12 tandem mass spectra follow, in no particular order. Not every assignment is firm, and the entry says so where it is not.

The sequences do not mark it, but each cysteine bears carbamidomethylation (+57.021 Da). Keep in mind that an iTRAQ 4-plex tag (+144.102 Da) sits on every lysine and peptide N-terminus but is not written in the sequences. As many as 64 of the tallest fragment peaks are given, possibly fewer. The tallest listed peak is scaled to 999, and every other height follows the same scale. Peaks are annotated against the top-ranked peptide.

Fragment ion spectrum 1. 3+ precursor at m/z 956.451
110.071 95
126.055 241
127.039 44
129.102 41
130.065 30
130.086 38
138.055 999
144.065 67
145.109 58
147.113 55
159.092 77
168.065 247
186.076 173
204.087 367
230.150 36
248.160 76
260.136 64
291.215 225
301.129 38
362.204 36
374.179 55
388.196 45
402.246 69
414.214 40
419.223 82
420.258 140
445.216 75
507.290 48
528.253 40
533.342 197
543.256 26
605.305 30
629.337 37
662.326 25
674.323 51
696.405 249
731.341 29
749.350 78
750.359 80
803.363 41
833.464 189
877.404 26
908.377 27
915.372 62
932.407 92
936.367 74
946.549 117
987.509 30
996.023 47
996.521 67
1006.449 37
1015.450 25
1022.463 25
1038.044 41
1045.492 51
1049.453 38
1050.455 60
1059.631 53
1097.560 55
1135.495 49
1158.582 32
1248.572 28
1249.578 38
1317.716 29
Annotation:
291.215 → y1 +K
420.258 → y2 +E
533.342 → y3 +L
696.405 → y4 +Y
833.464 → y5 +H
946.549 → y6 +L
1059.631 → y7 +I
1317.716 → y9 +EE
260.136 → b1 +D
374.179 → b2 +N
445.216 → b3 +A
674.323 → b5 +TQ
803.363 → b6 +E
932.407 → b7 +E
1045.492 → b8 +I
1158.582 → b9 +L
402.246 → y2-H2O
528.253 → b4-H2O
138.055 → oxonium HexNAc fragment
144.065 → oxonium HexNAc fragment
168.065 → oxonium HexNAc-2H2O
186.076 → oxonium HexNAc-H2O
204.087 → oxonium HexNAc
996.023 → Y0 2+
1097.560 → Y1 2+
301.129 → internal HY
414.214 → internal LHY
543.256 → internal HYLE
110.071 → immonium H
145.109 → cleaved tag
996.521 → Y0 2+ 13C
Leading candidate: DNATQEEILHYLEK carrying about 876 Da of N-glycan of unsettled composition, 0.90

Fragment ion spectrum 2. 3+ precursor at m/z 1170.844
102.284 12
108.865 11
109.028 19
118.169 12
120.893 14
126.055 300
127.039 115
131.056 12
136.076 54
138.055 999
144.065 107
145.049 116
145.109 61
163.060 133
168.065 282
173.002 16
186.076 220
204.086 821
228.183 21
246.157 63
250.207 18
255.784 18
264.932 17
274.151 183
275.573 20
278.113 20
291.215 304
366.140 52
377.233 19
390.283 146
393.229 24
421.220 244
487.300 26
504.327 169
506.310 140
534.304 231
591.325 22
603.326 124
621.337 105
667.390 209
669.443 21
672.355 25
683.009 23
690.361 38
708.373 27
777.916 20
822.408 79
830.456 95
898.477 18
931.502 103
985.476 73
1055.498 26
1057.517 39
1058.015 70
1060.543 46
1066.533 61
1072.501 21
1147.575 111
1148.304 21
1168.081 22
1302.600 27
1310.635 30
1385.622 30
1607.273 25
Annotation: -
Leading candidate: no peptide assigned

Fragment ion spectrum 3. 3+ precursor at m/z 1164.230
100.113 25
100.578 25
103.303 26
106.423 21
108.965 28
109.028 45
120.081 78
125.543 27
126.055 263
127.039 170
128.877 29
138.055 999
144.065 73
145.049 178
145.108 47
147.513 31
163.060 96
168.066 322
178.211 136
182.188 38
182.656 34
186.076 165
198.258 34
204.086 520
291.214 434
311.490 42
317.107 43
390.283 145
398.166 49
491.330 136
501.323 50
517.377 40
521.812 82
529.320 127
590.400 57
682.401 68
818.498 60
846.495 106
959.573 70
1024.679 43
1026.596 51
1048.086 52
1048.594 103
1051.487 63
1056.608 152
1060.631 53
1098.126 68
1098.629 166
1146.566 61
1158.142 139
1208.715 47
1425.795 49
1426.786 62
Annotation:
291.214 → y1 +K
390.283 → y2 +V
491.330 → y3 +T
590.400 → y4 +V
529.320 → b3 +RVE
846.495 → b6 +GLF
959.573 → b7 +L
1060.631 → b8 +T
682.401 → b5-NH3
521.812 → b8-H2O 2+
501.323 → a3
818.498 → a6
138.055 → oxonium HexNAc fragment
144.065 → oxonium HexNAc fragment
168.066 → oxonium HexNAc-2H2O
186.076 → oxonium HexNAc-H2O
204.086 → oxonium HexNAc
1056.608 → Y0 2+
1158.142 → Y1 2+
120.081 → immonium F
145.108 → cleaved tag
Leading candidate: RVEGLFLTFSGGN(HexNAc2Hex6)VTVK, 0.90

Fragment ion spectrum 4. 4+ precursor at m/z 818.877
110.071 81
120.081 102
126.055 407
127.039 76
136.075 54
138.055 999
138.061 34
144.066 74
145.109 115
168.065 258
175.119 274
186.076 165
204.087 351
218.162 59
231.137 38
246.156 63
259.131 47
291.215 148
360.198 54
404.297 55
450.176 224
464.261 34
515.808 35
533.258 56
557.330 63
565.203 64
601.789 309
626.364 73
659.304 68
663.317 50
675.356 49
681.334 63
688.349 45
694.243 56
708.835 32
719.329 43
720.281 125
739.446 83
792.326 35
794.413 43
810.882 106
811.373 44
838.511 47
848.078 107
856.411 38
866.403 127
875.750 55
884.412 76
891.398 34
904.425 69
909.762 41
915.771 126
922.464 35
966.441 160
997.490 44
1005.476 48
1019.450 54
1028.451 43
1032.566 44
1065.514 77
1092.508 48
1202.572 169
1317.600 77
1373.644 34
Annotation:
175.119 → y1 +R
450.176 → y3 +CD
565.203 → y4 +D
694.243 → y5 +E
966.441 → y6 +K
1065.514 → y7 +V
533.258 → y7 2+
1202.572 → y8 +H
601.789 → y8 2+
1317.600 → y9 +D
659.304 → y9 2+
708.835 → y10 2+ +V
810.882 → y12 2+ +GF
246.156 → b1 +T
360.198 → b2 +N
681.334 → b5 +SSF
794.413 → b6 +I
922.464 → b7 +Q
866.403 → y13-NH3 2+
663.317 → b5-H2O
218.162 → a1
138.055 → oxonium HexNAc fragment
144.066 → oxonium HexNAc fragment
168.065 → oxonium HexNAc-2H2O
186.076 → oxonium HexNAc-H2O
204.087 → oxonium HexNAc
848.078 → Y0 3+
915.771 → Y1 3+
110.071 → immonium H
120.081 → immonium F
145.109 → cleaved tag
Leading candidate: TN(HexNAc2Hex2)SSFIQGFVDHVKEDCDR, 0.90

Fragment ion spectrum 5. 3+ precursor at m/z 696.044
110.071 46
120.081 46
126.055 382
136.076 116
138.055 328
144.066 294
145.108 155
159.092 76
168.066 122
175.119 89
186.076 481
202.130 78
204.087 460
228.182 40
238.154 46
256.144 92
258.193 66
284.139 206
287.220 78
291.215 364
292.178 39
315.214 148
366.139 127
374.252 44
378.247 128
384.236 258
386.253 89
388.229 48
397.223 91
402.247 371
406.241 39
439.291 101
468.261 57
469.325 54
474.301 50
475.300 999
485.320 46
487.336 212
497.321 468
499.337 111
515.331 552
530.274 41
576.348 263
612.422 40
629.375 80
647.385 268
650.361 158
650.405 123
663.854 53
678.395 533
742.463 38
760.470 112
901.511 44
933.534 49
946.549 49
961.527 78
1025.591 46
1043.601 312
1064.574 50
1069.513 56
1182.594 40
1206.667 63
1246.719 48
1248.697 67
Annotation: -
Leading candidate: unknown

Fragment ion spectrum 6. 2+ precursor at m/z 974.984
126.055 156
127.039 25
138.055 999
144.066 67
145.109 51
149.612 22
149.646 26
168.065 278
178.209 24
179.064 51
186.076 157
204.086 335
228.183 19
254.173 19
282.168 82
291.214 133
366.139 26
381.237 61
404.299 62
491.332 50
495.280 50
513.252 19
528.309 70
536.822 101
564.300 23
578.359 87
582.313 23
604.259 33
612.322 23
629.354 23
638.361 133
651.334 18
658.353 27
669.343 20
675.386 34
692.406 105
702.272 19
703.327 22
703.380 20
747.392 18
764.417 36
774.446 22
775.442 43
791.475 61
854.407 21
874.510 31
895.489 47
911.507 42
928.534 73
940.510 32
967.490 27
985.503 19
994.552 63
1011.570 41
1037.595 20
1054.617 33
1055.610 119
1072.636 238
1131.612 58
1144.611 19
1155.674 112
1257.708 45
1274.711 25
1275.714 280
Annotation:
291.214 → y1 +K
404.299 → y2 +L
491.332 → y3 +S
578.359 → y4 +S
692.406 → y5 +N
791.475 → y6 +V
282.168 → b1 +H
381.237 → b2 +V
495.280 → b3 +N
582.313 → b4 +S
669.343 → b5 +S
675.386 → y5-NH3
774.446 → y6-NH3
564.300 → b4-H2O
651.334 → b5-H2O
764.417 → b6-H2O
254.173 → a1
138.055 → oxonium HexNAc fragment
144.066 → oxonium HexNAc fragment
168.065 → oxonium HexNAc-2H2O
186.076 → oxonium HexNAc-H2O
204.086 → oxonium HexNAc
366.139 → oxonium HexHexNAc
536.822 → Y0 2+
638.361 → Y1 2+
1072.636 → Y0
1275.714 → Y1
145.109 → cleaved tag
Leading candidate: HVNSSLK, glycosylated (about 876 Da of glycan, composition uncertain), 0.90

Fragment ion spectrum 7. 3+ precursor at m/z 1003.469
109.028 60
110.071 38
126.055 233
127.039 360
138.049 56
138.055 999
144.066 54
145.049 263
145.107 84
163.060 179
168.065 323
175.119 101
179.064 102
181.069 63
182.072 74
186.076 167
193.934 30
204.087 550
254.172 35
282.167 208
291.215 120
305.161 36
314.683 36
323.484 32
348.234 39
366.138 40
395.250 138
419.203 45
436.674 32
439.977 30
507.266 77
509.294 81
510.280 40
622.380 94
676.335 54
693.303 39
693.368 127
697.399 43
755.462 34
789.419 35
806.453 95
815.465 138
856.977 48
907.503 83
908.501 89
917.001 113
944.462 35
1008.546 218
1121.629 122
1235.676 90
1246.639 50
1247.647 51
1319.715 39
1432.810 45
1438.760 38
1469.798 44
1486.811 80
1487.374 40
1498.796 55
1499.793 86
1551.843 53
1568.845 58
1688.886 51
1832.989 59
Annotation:
175.119 → y1 +R
507.266 → y5
693.368 → y7 +SV
806.453 → y8 +L
907.503 → y9 +T
1008.546 → y10 +T
1121.629 → y11 +L
1235.676 → y12 +N
282.167 → b1 +H
395.250 → b2 +I
509.294 → b3 +N
622.380 → b4 +L
305.161 → y2-NH3
419.203 → y4-NH3
676.335 → y7-NH3
789.419 → y8-NH3
254.172 → a1
138.055 → oxonium HexNAc fragment
144.066 → oxonium HexNAc fragment
168.065 → oxonium HexNAc-2H2O
186.076 → oxonium HexNAc-H2O
204.087 → oxonium HexNAc
366.138 → oxonium HexHexNAc
815.465 → Y0 2+
917.001 → Y1 2+
1832.989 → Y1
110.071 → immonium H
908.501 → y9 13C
Leading candidate: HIN(HexNAc2Hex6)LTTLSVAGGFR, 0.90

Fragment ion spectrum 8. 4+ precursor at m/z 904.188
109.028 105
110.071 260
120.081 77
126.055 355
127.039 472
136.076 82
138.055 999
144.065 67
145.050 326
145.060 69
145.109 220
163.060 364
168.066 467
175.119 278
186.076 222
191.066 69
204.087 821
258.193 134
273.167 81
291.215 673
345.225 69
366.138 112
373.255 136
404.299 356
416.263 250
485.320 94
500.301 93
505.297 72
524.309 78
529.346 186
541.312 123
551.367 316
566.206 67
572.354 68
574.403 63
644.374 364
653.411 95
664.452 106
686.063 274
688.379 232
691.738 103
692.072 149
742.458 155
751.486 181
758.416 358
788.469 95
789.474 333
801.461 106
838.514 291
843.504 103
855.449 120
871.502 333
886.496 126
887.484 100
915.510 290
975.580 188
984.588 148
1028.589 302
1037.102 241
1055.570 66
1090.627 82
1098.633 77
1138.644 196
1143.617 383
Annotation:
291.215 → y1 +K
404.299 → y2 +L
551.367 → y3 +F
664.452 → y4 +I
751.486 → y5 +S
838.514 → y6 +S
975.580 → y7 +H
258.193 → b1 +L
345.225 → b2 +S
416.263 → b3 +A
529.346 → b4 +L
644.374 → b5 +D
758.416 → b6 +N
871.502 → b7 +L
984.588 → b8 +L
1098.633 → b9 +N
843.504 → a7
138.055 → oxonium HexNAc fragment
144.065 → oxonium HexNAc fragment
168.066 → oxonium HexNAc-2H2O
186.076 → oxonium HexNAc-H2O
204.087 → oxonium HexNAc
366.138 → oxonium HexHexNAc
691.738 → Y0 3+
1037.102 → Y0 2+
1138.644 → Y1 2+
110.071 → immonium H
120.081 → immonium F
145.109 → cleaved tag
692.072 → Y0 3+ 13C
Leading candidate: LSALDNLLN(HexNAc2Hex7)HSSIFLK, 0.90

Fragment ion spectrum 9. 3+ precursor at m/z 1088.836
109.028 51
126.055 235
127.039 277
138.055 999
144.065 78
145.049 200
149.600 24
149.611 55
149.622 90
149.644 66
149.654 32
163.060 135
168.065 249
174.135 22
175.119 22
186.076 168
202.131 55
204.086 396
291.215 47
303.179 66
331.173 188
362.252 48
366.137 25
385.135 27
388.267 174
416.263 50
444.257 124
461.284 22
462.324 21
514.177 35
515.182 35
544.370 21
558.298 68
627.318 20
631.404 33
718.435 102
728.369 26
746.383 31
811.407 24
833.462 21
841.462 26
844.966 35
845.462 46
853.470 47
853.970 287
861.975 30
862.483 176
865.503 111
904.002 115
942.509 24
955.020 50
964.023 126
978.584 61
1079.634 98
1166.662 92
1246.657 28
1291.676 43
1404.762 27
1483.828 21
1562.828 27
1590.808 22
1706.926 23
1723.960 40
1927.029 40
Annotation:
291.215 → y1 +K
388.267 → y2 +P
544.370 → y3 +R
631.404 → y4 +S
718.435 → y5 +S
865.503 → y6 +F
978.584 → y7 +L
1079.634 → y8 +T
1166.662 → y9 +S
202.131 → b1 +G
331.173 → b2 +E
444.257 → b3 +L
558.298 → b4 +N
746.383 → b6 +ST
627.318 → b5-H2O
728.369 → b6-H2O
841.462 → b7-H2O
174.135 → a1
303.179 → a2
416.263 → a3
138.055 → oxonium HexNAc fragment
144.065 → oxonium HexNAc fragment
168.065 → oxonium HexNAc-2H2O
186.076 → oxonium HexNAc-H2O
204.086 → oxonium HexNAc
366.137 → oxonium HexHexNAc
862.483 → Y0 2+
964.023 → Y1 2+
1723.960 → Y0
1927.029 → Y1
Leading candidate: GELN(HexNAc2Hex7)STLFSSRPK, 0.90

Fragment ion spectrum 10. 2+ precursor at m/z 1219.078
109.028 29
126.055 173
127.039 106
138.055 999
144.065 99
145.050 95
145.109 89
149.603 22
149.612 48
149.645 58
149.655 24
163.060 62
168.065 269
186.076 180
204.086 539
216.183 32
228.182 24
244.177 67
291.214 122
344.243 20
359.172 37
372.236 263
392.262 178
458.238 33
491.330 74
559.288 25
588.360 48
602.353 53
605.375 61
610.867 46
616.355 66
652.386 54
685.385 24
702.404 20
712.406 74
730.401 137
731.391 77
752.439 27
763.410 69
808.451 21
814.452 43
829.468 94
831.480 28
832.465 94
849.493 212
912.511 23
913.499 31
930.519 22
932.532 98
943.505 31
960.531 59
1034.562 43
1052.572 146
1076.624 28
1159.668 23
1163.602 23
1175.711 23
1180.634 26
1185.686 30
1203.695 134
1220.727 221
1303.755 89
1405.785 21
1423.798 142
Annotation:
291.214 → y1 +K
392.262 → y2 +T
491.330 → y3 +V
605.375 → y4 +N
752.439 → y5 +F
849.493 → y6 +P
244.177 → b1 +V
372.236 → b2 +Q
616.355 → b4 +PF
730.401 → b5 +N
829.468 → b6 +V
930.519 → b7 +T
831.480 → y6-H2O
832.465 → y6-NH3
960.531 → y7-NH3
912.511 → b7-H2O
216.183 → a1
344.243 → a2
588.360 → a4
702.404 → a5
138.055 → oxonium HexNAc fragment
144.065 → oxonium HexNAc fragment
168.065 → oxonium HexNAc-2H2O
186.076 → oxonium HexNAc-H2O
204.086 → oxonium HexNAc
610.867 → Y0 2+
712.406 → Y1 2+
1220.727 → Y0
1423.798 → Y1
359.172 → internal PFN
458.238 → internal PFNV
559.288 → internal PFNVT
145.109 → cleaved tag
Leading candidate: VQPFN(HexNAc2Hex5)VTK, 0.90

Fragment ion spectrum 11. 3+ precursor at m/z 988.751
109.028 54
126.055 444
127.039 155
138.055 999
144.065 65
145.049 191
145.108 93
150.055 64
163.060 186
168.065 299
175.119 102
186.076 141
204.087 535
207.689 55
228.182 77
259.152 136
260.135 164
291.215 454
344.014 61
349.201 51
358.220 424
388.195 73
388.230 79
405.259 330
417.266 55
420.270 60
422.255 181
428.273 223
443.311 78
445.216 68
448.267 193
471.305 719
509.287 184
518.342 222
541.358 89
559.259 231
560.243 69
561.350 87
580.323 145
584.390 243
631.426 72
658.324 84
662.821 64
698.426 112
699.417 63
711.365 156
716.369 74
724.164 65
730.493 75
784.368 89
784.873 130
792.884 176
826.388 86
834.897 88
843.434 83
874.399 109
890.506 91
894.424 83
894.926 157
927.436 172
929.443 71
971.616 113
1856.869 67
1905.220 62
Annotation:
291.215 → y1 +K
422.255 → y2 +M
509.287 → y3 +S
580.323 → y4 +A
711.365 → y5 +M
826.388 → y6 +D
927.436 → y7 +T
260.135 → b1 +D
388.195 → b2 +Q
445.216 → b3 +G
559.259 → b4 +N
658.324 → b5 +V
874.399 → b7 +TD
138.055 → oxonium HexNAc fragment
144.065 → oxonium HexNAc fragment
168.065 → oxonium HexNAc-2H2O
186.076 → oxonium HexNAc-H2O
204.087 → oxonium HexNAc
792.884 → Y0 2+
894.424 → Y1 2+
145.108 → cleaved tag
894.926 → Y1 2+ 13C
Leading candidate: DQGN(HexNAc2Hex6)VTDMASMK as its M+1 isotope, 0.90

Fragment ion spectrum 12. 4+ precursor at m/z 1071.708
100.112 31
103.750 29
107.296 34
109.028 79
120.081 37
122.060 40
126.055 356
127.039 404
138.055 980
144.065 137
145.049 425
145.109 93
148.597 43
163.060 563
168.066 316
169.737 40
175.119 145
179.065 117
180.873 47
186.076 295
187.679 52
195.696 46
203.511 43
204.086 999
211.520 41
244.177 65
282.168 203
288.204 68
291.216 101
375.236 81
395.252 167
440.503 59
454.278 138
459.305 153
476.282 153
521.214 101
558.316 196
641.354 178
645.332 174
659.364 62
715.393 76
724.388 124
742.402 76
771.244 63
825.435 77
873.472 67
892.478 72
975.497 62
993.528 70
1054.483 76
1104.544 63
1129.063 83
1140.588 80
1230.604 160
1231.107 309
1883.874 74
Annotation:
175.119 → y1 +R
288.204 → y2 +L
375.236 → y3 +S
476.282 → y4 +T
282.168 → b1 +H
395.252 → b2 +L
558.316 → b3 +Y
659.364 → b4 +T
975.497 → b8
1104.544 → b9 +E
641.354 → b4-H2O
742.402 → b5-H2O
138.055 → oxonium HexNAc fragment
144.065 → oxonium HexNAc fragment
168.066 → oxonium HexNAc-2H2O
186.076 → oxonium HexNAc-H2O
204.086 → oxonium HexNAc
1129.063 → Y0 2+
1230.604 → Y1 2+
120.081 → immonium F
145.109 → cleaved tag
1231.107 → Y1 2+ 13C
Leading candidate: HLYTTTGGETDFTN(HexNAc2Hex10)VTSLR, 0.90

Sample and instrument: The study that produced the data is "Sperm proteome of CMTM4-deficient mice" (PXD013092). Organism: Mus musculus. Sample details: material: sperm; itraq mix: Cmtm4 knockout and wild type. Peptides were generated by digestion with trypsin. The instrument was Q Exactive.